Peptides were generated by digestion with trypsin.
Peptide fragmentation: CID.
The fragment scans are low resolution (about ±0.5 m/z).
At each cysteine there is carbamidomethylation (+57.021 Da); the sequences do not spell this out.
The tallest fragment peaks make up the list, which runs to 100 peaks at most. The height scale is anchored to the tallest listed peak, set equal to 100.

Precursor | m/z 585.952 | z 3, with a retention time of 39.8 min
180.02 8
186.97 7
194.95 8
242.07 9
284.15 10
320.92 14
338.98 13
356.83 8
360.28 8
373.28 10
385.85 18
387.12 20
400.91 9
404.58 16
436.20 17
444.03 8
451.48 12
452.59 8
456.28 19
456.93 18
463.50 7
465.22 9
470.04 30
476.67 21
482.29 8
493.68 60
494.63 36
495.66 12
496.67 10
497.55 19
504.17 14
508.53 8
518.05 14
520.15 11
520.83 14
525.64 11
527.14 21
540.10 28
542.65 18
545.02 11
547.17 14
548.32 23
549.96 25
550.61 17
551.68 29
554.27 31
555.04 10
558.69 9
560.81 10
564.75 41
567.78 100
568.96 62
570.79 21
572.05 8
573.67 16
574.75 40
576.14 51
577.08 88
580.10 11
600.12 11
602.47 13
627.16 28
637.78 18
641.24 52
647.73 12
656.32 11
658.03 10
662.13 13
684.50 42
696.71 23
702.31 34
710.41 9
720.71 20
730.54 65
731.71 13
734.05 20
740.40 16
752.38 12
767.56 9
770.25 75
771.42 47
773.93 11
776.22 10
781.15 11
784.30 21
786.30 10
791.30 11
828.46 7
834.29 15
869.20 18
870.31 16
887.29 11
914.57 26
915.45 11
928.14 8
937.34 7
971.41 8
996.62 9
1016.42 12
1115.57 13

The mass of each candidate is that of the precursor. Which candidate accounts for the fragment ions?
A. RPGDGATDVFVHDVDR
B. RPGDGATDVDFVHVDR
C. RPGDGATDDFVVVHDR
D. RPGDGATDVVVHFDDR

The answer is A. Ion matches (b and y): 23 for A, 15 for B, 10 for C and 13 for D.

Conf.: near certain, 99%
Identified fragments: 194.95 = y3++ | 385.85 = b8++ | 465.22 = b5-H2O | 493.68 = y8++ | 504.17 = y4 | 508.53 = b10++ | 554.27 = b6 | 580.10 = prec-H2O+++ | 641.24 = y5 | 684.50 = b13++ | 734.05 = b14++ | 740.40 = y6 | 770.25 = b8 | 771.42 = b8 isotope | 791.30 = b15++ or y15-H2O++ | 887.29 = y7 | 1016.42 = b10 | 1115.57 = b11